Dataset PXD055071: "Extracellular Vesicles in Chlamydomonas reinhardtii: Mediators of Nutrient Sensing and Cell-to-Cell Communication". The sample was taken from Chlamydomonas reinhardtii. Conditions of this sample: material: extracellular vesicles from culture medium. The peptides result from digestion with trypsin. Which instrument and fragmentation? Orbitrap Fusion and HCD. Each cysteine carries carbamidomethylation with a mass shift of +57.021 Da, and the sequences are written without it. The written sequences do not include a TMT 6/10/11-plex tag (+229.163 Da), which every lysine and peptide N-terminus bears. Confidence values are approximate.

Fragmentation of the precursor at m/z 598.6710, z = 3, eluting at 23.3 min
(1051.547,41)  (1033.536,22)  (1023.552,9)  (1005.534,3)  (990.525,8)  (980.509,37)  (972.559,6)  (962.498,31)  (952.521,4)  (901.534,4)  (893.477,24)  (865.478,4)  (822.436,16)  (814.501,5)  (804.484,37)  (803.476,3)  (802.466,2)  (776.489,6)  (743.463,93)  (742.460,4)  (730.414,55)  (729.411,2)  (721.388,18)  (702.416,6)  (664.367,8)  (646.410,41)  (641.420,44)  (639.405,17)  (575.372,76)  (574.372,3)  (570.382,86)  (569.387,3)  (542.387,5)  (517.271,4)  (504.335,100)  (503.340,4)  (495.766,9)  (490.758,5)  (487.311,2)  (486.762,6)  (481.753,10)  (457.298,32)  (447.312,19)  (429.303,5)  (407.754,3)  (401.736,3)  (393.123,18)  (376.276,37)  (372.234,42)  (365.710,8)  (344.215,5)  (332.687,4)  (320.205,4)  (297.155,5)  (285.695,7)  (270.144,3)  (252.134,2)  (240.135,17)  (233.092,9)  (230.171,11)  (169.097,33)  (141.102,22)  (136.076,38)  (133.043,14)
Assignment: LNIAYPATGCQK
Confidence: 99%
Other contenders: none close
Precursor mass error: +0.0 ppm; Explained intensity: 48%; Bonds covered: 10 of 11; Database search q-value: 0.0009; Taxon: Chlamydomonas reinhardtii; Measured neutral mass: 1792.991 Da; Order taken from the database: L1-N2
Ion assignments: Imm-C(cam) at 133.043, Imm-Y at 136.076, internal-PA-CO at 141.102, internal-PA at 169.097, whole tag at 230.171, internal-PAT-H2O at 252.134, internal-PAT at 270.144, y3++ at 332.687, y1 at 376.276, a2 at 429.303, b2 at 457.298, y7-H2O++ at 486.762, y2-NH3 at 487.311, y7++ at 495.766, y2 at 504.335, a3 at 542.387, b3 at 570.382, b4 at 641.420, y3 at 664.367, y4 at 721.388, a5 at 776.489, b5 at 804.484, y5 at 822.436, y6 at 893.477, b6 at 901.534, y7 at 990.525
Likely interfering peptide: NILCYSAPAAGAK, 3+, precursor 598.67. Ions: y2 at 447.312, y4 at 575.372, y5 at 646.410, b4 at 730.414, y6 at 743.463, y7 at 814.501, b6 at 980.509, b7 at 1051.547